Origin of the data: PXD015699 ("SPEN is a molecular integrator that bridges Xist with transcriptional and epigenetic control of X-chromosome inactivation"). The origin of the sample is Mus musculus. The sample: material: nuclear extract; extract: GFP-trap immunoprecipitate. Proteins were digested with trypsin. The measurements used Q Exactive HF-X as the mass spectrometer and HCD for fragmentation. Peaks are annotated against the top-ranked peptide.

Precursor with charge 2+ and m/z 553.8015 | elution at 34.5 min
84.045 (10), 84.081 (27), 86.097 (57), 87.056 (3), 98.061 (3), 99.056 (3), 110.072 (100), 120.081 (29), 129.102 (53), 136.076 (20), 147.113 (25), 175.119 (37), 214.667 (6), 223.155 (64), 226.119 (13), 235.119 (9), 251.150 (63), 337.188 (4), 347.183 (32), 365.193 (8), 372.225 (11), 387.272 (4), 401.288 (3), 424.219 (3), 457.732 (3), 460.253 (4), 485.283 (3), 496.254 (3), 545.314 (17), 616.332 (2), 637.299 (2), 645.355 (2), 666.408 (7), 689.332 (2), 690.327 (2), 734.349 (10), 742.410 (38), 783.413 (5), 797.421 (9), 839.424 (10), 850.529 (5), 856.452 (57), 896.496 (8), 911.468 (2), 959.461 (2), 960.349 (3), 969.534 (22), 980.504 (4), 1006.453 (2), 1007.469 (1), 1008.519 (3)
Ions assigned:
- E-18 immonium, 84.045
- L/I immonium, 86.097
- N immonium, 87.056
- H immonium, 110.072
- y1, 175.119
- a2, 223.155
- b2, 251.150
- b3-18, 347.183
- b3, 365.193
- y3, 387.272
- y5, 645.355
- y6, 742.410
- y7-17, 839.424
- y7, 856.452
- y8, 969.534
First choice: HLNPEEVIR, 99%
Chemical formula: C48H79N15O15; Calculated mass: 1105.5880 Da; Intensity explained: 62%; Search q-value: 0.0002; Protein: Transcription elongation factor A protein-like 8 (Tceal8, Q9CZY2); Taxon: Mus musculus; Observed mass: 1105.588 Da; Residues the ladder does not order: V7-I8